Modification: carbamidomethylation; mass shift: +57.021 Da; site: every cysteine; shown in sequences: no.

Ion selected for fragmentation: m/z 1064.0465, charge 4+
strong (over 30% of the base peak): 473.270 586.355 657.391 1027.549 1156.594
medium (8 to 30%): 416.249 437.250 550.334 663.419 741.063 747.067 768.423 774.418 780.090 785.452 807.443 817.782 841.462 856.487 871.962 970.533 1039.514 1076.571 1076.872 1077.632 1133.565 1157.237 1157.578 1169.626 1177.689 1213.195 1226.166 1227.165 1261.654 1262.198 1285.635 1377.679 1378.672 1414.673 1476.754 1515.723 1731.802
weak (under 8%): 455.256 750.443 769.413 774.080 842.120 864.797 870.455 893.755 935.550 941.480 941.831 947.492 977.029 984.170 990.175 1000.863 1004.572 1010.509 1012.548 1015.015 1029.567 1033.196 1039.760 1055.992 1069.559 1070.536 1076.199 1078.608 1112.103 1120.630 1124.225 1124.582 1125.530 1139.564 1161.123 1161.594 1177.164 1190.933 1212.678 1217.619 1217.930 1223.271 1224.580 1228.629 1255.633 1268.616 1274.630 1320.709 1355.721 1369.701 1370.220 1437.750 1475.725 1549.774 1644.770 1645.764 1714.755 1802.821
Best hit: TVVHLLSGKS[+79.9663]PKKSAEPLANTVLASETEEEGNAQALGPTAK
Match probability: 0.70
Alternatives: TVVHLLSGKSPKKS[+79.9663]AEPLANTVLASETEEEGNAQALGPTAK (prob. 0.25)
From protein: Treacle protein (Tcof1, O08784) | Location: 145-185 | Organism: Mus musculus | Measured neutral mass: 4252.157 Da
Ions assigned, taking the likeliest candidate: 416.249 (y4) | 437.250 (b4) | 455.256 (y5-H2O) | 473.270 (y5) | 550.334 (b5) | 586.355 (y6) | 657.391 (y7) | 663.419 (b6) | 747.067 (b21+++) | 750.443 (b7) | 768.423 (y8-NH3) | 769.413 (y8-NH3 isotope) | 780.090 (b22+++) | 785.452 (y8) | 817.782 (b23+++) | 841.462 (b24+++) | 856.487 (y9) | 871.962 (b16++) | 970.533 (y10) | 977.029 (b18++) | 990.175 (b28+++) | 1012.548 (b19++) | 1027.549 (y11) | 1033.196 (b29+++) | 1069.559 (b20++) | 1076.199 (b30+++) | 1120.630 (b22-H3PO4++) | 1139.564 (y12-NH3) | 1156.594 (y12) | 1157.578 (y12 isotope) | 1161.123 (b22-NH3++) | 1169.626 (b22++) | 1223.271 (b35+++) | 1226.166 (b23++) | 1268.616 (y13-NH3) | 1285.635 (y13) | 1414.673 (y14) | 1515.723 (y15) | 1644.770 (y16) | 1645.764 (y16 isotope) | 1714.755 (y17-NH3) | 1731.802 (y17) | 1802.821 (y18)

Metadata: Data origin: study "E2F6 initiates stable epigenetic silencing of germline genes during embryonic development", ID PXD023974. The sample analysed here came from Mus musculus. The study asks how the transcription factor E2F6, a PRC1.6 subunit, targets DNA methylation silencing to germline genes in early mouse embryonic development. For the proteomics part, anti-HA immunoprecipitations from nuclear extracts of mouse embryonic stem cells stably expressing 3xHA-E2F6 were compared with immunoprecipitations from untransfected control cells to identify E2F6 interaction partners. Conditions of this sample: strain: E14TG2a embryonic stem cells; material: nuclear extract; genotype: control (no tagged E2F6); treatment: anti-HA immunoprecipitation. Which instrument? Q Exactive Plus.